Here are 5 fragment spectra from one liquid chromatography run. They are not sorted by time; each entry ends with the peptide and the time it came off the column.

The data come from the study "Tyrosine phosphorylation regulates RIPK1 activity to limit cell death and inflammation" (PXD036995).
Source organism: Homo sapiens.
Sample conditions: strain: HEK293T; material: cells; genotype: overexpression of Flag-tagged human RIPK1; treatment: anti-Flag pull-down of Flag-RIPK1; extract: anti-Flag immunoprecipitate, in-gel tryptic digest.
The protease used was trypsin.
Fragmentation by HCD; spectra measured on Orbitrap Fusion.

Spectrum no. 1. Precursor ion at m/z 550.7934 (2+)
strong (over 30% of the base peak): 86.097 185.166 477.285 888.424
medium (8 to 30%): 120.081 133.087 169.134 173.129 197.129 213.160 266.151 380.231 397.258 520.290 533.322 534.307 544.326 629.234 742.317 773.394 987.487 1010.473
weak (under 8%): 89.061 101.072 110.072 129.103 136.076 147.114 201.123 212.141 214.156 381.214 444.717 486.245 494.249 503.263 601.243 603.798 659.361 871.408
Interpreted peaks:
- immonium L/I, 86.097
- immonium H, 110.072
- immonium F, 120.081
- y1-H2O, 129.103
- y1, 147.114
- a2, 185.166
- b2, 213.160
- y3-NH3, 380.231
- y3, 397.258
- y7 2+, 444.717
- y8 2+, 494.249
- y4, 544.326
- y5, 659.361
- y6, 773.394
- y7-NH3, 871.408
- y7, 888.424
- y8, 987.487
Ranked matches:
* LVDNDFHIK	0.99
tR = 64.2 min

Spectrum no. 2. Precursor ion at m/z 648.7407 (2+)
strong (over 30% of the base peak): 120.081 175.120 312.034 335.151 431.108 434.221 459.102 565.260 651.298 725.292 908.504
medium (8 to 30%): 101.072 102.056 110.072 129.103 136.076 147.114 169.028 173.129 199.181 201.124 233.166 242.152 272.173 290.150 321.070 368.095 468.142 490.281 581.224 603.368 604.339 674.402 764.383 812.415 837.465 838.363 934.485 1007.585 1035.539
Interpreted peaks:
- immonium F, 120.081
- y1, 175.120
- b2, 312.034
- y2, 335.151
- a3, 431.108
- y3, 434.221
- b3, 459.102
- y4, 565.260
- internal C(cam)FLC(cam), 581.224
- y5, 725.292
Ranked matches:
* C(triox)C(cam)FLC(cam)MVC(cam)R	0.90
tR = 83.5 min

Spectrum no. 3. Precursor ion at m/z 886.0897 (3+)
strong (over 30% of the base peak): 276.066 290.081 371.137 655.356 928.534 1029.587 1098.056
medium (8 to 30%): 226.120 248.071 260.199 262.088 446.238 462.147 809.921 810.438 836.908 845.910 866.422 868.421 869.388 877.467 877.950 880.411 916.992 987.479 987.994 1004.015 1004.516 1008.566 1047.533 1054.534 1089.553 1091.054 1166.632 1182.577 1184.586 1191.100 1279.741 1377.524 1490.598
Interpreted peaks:
- a2, 248.071
- y2, 260.199
- b2, 276.066
- b3, 462.147
- y14 2+, 809.921
- precursor-NH3 3+, 880.411
- y16 2+, 916.992
- y8, 928.534
- y17 2+, 1004.015
- y17 2+ 13C, 1004.516
- y9, 1029.587
- y18 2+, 1054.534
- y19-NH3 2+, 1089.553
- y19 2+, 1098.056
- y10, 1166.632
- y20-NH3 2+, 1182.577
- y20 2+, 1191.100
- y11, 1279.741
- b11, 1377.524
- b12, 1490.598
Ranked matches:
* DC(cam)WSTC(pam)TLSHDIHTPVNMQVLK	0.90
tR = 66.3 min

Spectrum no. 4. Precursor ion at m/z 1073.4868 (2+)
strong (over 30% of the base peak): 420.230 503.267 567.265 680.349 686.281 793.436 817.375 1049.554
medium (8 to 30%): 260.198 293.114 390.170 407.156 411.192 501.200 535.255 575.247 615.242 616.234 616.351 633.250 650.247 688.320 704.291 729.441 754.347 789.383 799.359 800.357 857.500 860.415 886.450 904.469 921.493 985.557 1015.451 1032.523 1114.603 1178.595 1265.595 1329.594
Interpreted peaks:
- y2, 260.198
- internal YE, 293.114
- b3, 390.170
- internal YEN, 407.156
- y3, 420.230
- b4-H2O, 501.200
- y4-CH4SO, 503.267
- y4, 567.265
- internal PYENA, 575.247
- b5-H2O, 615.242
- y5-CH4SO, 616.351
- b5, 633.250
- y5, 680.349
- b6-H2O, 686.281
- b6, 704.291
- y6-CH4SO, 729.441
- a7, 789.383
- y6, 793.436
- b7-H2O, 799.359
- b7-NH3, 800.357
- b7, 817.375
- y7-CH4SO, 857.500
- y7-NH3, 904.469
- y7, 921.493
- y8-CH4SO, 985.557
- y8-NH3, 1032.523
- y8, 1049.554
- y9-CH4SO, 1114.603
- y9, 1178.595
- y10-CH4SO, 1265.595
- y10, 1329.594
Ranked matches:
* EPYENAIC(triox)EQQLIM(ox)C(cam)IK	0.90
tR = 88.8 min

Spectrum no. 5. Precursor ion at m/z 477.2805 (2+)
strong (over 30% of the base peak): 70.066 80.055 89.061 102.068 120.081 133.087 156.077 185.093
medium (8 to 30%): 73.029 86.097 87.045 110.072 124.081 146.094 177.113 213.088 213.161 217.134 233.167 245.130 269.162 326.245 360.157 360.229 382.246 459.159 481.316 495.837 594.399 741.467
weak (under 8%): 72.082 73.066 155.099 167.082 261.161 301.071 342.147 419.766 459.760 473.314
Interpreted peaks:
- immonium P, 70.066
- immonium V, 72.082
- immonium L/I, 86.097
- immonium H, 110.072
- immonium F, 120.081
- y1, 156.077
- a2, 185.093
- b2, 213.088
- internal LV, 213.161
- internal PF-CO, 217.134
- internal FL-CO, 233.167
- internal PF, 245.130
- internal FL, 261.161
- y2, 269.162
- internal LVL, 326.245
- b3-H2O, 342.147
- b3, 360.157
- internal FLV, 360.229
- y3, 382.246
- y7 2+, 419.766
- internal FLVL, 473.314
- y4, 481.316
- y5, 594.399
- y6, 741.467
Ranked matches:
* DPFLVLLH	0.99
tR = 111.2 min